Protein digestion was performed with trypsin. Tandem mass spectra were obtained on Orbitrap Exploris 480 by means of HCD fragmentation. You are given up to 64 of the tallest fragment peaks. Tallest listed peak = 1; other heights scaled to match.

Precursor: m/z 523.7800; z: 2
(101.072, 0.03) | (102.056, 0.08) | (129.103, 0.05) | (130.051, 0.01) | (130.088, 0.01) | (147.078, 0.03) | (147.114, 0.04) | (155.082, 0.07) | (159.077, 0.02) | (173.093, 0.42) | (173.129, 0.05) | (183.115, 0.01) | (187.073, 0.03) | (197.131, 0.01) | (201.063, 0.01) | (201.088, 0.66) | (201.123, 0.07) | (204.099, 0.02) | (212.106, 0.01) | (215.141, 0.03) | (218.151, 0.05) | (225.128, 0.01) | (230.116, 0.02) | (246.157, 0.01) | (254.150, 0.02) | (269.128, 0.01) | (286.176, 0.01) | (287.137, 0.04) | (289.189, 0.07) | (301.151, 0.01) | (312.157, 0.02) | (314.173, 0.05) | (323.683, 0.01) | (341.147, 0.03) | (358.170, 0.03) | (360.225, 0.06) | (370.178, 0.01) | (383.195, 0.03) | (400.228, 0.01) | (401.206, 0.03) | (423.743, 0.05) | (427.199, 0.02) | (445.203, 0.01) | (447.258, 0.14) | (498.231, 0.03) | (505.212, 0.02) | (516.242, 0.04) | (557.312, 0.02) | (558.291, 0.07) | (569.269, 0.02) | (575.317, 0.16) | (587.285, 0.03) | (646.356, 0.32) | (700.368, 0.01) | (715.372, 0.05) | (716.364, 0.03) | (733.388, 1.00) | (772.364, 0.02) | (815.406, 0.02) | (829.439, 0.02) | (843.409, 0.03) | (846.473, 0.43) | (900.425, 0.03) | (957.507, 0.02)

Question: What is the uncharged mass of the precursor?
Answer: First m/z − 1.00728, then × 2: 1045.545 Da.

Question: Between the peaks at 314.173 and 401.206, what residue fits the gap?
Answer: Here the gap is 87.033, a match for serine (S) with its residue mass of 87.032.

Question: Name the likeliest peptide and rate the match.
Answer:
#1 AEISAQSAAAK, 0.99

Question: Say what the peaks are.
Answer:
| m/z | ion |
|---|---|
| 101.072 | imm(Q) |
| 102.056 | imm(E) |
| 129.103 | y1-H2O |
| 130.088 | y1-NH3 |
| 147.114 | y1 |
| 159.077 | int(SA) |
| 173.093 | a2 |
| 201.088 | b2 |
| 201.123 | y2-NH3 |
| 212.106 | int(SAA-H2O) |
| 218.151 | y2 |
| 230.116 | int(SAA) |
| 269.128 | int(SAQ-H2O) |
| 286.176 | a3 |
| 287.137 | int(SAQ) |
| 289.189 | y3 |
| 301.151 | int(SAAA) |
| 314.173 | b3 |
| 323.683 | y7²⁺ |
| 360.225 | y4 |
| 383.195 | b4-H2O |
| 401.206 | b4 |
| 423.743 | y9²⁺ |
| 447.258 | y5 |
| 557.312 | y6-H2O |
| 558.291 | y6-NH3 |
| 575.317 | y6 |
| 646.356 | y7 |
| 715.372 | y8-H2O |
| 716.364 | y8-NH3 |
| 733.388 | y8 |
| 829.439 | y9-NH3 |
| 846.473 | y9 |
| 957.507 | y10-H2O |

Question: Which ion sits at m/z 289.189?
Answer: m/z: 289.189 | Ion: y3 | Description: the last 3 residues (AAK), charge 1+